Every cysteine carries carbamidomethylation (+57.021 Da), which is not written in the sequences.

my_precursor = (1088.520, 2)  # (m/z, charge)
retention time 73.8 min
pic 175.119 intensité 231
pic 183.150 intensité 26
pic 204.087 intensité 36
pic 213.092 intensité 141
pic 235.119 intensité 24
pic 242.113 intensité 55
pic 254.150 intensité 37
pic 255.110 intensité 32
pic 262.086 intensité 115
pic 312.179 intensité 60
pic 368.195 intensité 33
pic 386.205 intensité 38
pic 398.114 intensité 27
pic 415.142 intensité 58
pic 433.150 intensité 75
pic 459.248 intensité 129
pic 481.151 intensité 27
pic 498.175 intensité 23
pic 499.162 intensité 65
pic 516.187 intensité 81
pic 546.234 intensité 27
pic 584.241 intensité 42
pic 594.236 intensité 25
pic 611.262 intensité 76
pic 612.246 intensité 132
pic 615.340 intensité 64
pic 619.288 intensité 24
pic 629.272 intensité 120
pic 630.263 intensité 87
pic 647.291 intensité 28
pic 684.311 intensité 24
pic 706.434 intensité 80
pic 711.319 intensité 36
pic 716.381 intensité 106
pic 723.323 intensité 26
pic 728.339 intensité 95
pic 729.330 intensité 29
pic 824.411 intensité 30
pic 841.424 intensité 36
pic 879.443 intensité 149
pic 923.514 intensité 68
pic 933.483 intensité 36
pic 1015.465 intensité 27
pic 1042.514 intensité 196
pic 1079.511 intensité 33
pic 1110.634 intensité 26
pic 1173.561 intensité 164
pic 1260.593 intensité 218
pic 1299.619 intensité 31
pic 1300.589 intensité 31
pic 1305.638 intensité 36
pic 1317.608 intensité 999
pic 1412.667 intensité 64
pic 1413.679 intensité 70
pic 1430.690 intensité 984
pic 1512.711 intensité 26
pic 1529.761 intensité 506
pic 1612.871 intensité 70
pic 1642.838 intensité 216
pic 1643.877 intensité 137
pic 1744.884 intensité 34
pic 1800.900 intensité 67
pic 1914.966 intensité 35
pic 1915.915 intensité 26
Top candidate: TCNGTLVLGSMYYTGVFHR
Posterior probability: 99%
Modifications: only the fixed ones
Bond coverage: 16 of 18
Neutral mass: 2175.025 Da
Order not shown by the fragments: T1-C2, G15-V16
Annotated peaks: 175.12 (y1), 262.09 (b2), 312.18 (y2), 386.21 (int(NGTL)), 415.14 (b4-H2O), 433.15 (b4), 459.25 (y3), 516.19 (b5-H2O), 615.34 (y5), 619.29 (a6), 629.27 (b6-H2O), 630.26 (b6-NH3), 647.29 (b6), 716.38 (y6), 728.34 (b7-H2O), 729.33 (b7-NH3), 841.42 (b8-H2O), 879.44 (y7), 1042.51 (y8), 1079.51 (precursor-H2O^2), 1173.56 (y9), 1260.59 (y10), 1299.62 (y11-H2O), 1300.59 (y11-NH3), 1317.61 (y11), 1412.67 (y12-H2O), 1413.68 (y12-NH3), 1430.69 (y12), 1512.71 (y13-NH3), 1529.76 (y13), 1642.84 (y14), 1800.90 (y16), 1914.97 (y17)

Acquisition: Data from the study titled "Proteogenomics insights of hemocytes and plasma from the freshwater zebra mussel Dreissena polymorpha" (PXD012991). The sample was taken from Dreissena polymorpha. The protease used was trypsin. Analysis was carried out on Q Exactive.